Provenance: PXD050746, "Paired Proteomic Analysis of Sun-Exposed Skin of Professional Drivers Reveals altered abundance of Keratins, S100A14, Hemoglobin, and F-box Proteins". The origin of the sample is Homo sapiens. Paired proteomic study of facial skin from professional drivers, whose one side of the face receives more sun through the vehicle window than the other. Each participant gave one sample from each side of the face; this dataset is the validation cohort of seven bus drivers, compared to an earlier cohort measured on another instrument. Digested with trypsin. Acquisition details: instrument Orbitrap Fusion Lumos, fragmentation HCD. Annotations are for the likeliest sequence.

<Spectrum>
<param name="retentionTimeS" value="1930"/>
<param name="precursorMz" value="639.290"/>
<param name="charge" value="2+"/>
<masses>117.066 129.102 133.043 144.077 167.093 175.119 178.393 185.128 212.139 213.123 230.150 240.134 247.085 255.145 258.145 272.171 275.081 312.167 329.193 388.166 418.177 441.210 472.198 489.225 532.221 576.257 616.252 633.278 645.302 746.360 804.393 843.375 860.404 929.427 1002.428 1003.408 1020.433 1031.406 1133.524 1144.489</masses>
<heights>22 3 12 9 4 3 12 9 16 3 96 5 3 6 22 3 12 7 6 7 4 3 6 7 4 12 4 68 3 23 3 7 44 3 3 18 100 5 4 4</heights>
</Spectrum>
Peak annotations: 175.119 is y1 | 272.171 is y2 | 329.193 is y3 | 489.225 is y4 | 576.257 is y5 | 633.278 is y6 | 746.360 is y7 | 860.404 is y8 | 1020.433 is y9 | 1133.524 is y10 | 258.145 is b2 | 418.177 is b3 | 532.221 is b4 | 645.302 is b5 | 255.145 is y2-NH3 | 312.167 is y3-NH3 | 472.198 is y4-NH3 | 616.252 is y6-NH3 | 843.375 is y8-NH3 | 1002.428 is y9-H2O | 1003.408 is y9-NH3 | 240.134 is b2-H2O | 117.066 is a1 | 230.150 is a2 | 247.085 is internal-C(+57.02)N-CO | 275.081 is internal-C(+57.02)N | 388.166 is internal-LC(+57.02)N | 133.043 is immonium C(cam)
Call: (+57.02)-SLC(+57.02)NLGSC(+57.02)GPR 85%
Modified residues: carbamidomethylation on the N-terminus, carbamidomethylation on C3 and carbamidomethylation on C8; Calculated monoisotopic mass: 1276.5652 Da; Cleavages seen: 10 of 10; Protein: Keratin, type II cuticular Hb5 (KRT85, P78386); Residues: 55-65; Protein's organism: Homo sapiens; Neutral mass: 1276.565 Da